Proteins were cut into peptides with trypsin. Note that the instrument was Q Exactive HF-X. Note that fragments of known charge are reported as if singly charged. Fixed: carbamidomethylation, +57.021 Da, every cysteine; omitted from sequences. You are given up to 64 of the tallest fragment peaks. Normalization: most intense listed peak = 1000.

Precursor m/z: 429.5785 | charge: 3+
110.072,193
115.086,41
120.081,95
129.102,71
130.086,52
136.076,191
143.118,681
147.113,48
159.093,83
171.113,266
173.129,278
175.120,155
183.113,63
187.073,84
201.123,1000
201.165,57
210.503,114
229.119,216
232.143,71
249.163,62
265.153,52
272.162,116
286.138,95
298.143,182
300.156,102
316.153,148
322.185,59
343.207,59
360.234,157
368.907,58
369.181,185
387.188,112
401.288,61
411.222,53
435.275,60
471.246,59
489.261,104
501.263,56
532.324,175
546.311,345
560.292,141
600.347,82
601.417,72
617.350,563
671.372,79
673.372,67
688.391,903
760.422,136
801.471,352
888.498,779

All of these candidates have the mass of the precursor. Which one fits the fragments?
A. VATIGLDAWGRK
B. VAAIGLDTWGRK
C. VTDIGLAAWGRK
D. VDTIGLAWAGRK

VTDIGLAAWGRK, candidate C.

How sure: high
Labelled peaks: 147.113 = y1 | 360.234 = y3 | 546.311 = y4 | 617.350 = y5 | 688.391 = y6 | 801.471 = y7 | 201.123 = b2 | 316.153 = b3 | 129.102 = y1-H2O | 130.086 = y1-NH3 | 343.207 = y3-NH3 | 183.113 = b2-H2O | 298.143 = b3-H2O | 411.222 = b4-H2O | 173.129 = a2 | 143.118 = internal-IG-CO | 171.113 = internal-IG | 229.119 = internal-DI | 286.138 = internal-DIG | 387.188 = internal-TDIG | 471.246 = internal-AWGR | 159.093 = W immonium